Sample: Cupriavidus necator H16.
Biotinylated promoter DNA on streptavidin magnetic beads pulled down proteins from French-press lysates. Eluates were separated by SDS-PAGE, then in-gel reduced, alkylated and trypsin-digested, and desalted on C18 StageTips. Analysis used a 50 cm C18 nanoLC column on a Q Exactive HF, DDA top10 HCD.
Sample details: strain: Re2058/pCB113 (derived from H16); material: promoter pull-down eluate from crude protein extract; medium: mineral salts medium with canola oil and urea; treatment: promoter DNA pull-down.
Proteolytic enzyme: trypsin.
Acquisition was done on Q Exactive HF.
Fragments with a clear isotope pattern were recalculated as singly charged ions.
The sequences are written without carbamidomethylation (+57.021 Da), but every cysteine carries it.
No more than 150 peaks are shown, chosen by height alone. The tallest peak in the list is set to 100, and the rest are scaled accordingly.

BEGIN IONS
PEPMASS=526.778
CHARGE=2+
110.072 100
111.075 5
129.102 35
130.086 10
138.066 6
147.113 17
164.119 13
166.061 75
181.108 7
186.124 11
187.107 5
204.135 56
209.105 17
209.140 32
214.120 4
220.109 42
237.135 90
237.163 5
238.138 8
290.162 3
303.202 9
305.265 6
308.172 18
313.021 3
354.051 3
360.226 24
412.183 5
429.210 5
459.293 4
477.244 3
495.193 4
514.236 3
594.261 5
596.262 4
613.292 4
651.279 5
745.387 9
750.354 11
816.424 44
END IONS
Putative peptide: VHAGDNVGVGK
Reliability: near certain
Alternatives: -
Modifications: none
Calculated mass: 1051.5411 Da
Explained intensity: 74%
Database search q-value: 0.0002
Source protein: Large ribosomal subunit protein bL27 (rpmA, Q0K6P5)
Neutral mass: 1051.541 Da
Fragment ions: {"110.072": "H immonium", "111.075": "H immonium isotope", "129.102": "y1-H2O", "130.086": "y1-NH3", "147.113": "y1", "181.108": "int HA-CO", "186.124": "y2-H2O", "187.107": "y2-NH3", "204.135": "y2", "209.105": "int HA", "209.140": "a2", "214.120": "int NV", "237.135": "b2", "238.138": "b2 isotope", "290.162": "b3-H2O", "303.202": "y3", "308.172": "b3", "360.226": "y4", "459.293": "y5", "477.244": "y10 2+", "594.261": "b6", "745.387": "y8", "750.354": "b8", "816.424": "y9"}